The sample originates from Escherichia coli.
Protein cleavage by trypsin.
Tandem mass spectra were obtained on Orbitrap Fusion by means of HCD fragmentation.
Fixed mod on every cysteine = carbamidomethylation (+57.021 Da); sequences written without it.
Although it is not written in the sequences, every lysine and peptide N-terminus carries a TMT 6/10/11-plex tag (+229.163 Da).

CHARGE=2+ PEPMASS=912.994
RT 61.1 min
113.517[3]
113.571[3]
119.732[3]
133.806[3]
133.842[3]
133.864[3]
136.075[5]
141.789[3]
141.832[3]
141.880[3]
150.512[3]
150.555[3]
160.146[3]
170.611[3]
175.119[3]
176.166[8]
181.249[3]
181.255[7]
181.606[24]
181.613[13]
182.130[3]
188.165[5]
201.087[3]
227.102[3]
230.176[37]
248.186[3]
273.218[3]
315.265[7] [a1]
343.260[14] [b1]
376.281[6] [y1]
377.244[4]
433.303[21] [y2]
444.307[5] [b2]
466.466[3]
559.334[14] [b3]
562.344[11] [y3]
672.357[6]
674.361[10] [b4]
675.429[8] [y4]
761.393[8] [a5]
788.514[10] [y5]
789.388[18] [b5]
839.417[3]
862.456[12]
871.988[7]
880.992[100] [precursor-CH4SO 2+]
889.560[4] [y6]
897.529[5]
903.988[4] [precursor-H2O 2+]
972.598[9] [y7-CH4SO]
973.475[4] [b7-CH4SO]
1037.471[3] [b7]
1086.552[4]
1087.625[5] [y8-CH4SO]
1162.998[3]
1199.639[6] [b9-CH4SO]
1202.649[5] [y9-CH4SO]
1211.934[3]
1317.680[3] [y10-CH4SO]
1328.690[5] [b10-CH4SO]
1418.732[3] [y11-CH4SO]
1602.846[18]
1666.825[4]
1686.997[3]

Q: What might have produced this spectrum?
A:
- LTDDDM(ox)TIIEGK (almost certain)